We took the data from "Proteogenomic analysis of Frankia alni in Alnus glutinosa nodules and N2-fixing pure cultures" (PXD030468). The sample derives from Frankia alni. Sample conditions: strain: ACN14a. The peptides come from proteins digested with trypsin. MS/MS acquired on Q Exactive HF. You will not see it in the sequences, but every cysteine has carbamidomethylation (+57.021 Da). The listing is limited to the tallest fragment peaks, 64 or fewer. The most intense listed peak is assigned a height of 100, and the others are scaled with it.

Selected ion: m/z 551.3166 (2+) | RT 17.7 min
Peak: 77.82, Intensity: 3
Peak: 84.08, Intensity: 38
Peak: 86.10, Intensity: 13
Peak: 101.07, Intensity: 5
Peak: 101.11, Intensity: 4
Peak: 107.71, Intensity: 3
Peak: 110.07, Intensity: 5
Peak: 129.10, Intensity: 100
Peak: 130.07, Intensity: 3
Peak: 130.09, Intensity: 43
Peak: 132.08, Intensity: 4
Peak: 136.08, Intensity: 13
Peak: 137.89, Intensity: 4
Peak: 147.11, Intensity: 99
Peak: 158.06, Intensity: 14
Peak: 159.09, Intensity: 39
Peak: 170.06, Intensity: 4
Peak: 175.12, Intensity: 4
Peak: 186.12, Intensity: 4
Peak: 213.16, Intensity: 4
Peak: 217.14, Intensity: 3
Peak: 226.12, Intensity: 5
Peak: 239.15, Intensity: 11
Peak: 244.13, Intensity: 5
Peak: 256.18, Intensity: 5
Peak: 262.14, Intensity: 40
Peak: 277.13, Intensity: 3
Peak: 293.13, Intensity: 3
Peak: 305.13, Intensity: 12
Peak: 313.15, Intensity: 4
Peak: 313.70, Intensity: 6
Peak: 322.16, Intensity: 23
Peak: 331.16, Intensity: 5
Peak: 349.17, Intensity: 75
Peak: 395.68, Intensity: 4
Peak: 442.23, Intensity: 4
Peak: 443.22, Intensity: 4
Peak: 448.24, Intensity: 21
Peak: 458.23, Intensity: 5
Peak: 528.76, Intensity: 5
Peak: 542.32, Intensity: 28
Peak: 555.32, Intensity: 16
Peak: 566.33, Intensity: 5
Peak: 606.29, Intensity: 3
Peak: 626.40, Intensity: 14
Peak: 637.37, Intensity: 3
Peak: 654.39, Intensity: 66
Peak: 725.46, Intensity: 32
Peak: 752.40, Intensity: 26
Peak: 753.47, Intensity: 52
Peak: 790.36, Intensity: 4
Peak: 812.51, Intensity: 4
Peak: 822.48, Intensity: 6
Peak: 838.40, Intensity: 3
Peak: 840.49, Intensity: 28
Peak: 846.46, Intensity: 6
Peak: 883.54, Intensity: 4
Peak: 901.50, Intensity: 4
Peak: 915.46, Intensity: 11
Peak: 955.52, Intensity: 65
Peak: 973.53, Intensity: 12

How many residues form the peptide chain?
Residues: 10.

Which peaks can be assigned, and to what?
84.08 [immonium K-NH3] | 86.10 [immonium L/I] | 101.11 [immonium K] | 129.10 [y1-H2O] | 130.09 [y1-NH3] | 147.11 [y1] | 213.16 [internal-LV] | 239.15 [b2-NH3] | 244.13 [y2-H2O] | 256.18 [b2] | 262.14 [y2] | 331.16 [y3-H2O] | 349.17 [y3] | 448.24 [y4] | 542.32 [p-H2O²⁺] | 555.32 [b5] | 626.40 [a6] | 637.37 [b6-NH3] | 654.39 [b6] | 725.46 [a7] | 753.47 [b7] | 822.48 [b8-H2O] | 840.49 [b8] | 846.46 [y8] | 955.52 [b9]

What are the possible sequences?
1. VREGLVVSDK, 99%

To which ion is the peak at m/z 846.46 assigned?
It is y8 at m/z 846.46: the last 8 residues (EGLVVSDK), charge 1+.

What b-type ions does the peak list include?
b2, b5, b6, b7, b8 and b9.

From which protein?
Small ribosomal subunit protein uS17 (rpsQ, Q0RRR2), residues 29 to 38.

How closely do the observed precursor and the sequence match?
The mass error is -0.3 ppm, as the calculated m/z is 551.3168.